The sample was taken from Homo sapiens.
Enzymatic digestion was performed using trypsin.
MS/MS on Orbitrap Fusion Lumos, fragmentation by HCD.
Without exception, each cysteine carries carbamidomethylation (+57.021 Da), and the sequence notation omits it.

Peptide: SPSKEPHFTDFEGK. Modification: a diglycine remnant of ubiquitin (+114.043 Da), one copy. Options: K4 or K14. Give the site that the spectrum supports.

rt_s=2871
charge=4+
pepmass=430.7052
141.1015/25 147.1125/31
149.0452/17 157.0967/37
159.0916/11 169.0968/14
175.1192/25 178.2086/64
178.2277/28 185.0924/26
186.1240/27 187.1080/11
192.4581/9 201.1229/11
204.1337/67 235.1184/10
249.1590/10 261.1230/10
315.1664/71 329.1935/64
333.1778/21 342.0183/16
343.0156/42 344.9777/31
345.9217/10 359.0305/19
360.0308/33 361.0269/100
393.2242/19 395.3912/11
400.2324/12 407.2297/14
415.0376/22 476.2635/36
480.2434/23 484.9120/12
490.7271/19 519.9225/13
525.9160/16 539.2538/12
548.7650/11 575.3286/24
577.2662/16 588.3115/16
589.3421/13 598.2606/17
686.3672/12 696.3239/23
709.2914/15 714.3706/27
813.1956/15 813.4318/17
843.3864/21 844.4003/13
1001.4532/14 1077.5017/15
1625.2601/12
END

The signal assigned to y1 at 147.1125, y2 at 204.1337 and y4 at 480.2434 is compatible with K4 and not with K14. The modification is on K4: SPSK[GG]EPHFTDFEGK.

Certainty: 99%
Matched peaks:
147.1125	y1
157.0967	a2
185.0924	b2
186.1240	y2-H2O
187.1080	y2-NH3
204.1337	y2
315.1664	y3-H2O
333.1778	y3
480.2434	y4
490.7271	y8++
539.2538	y9++
577.2662	y5-H2O
598.2606	int(PHFTD)
696.3239	y6
843.3864	y7
1077.5017	y9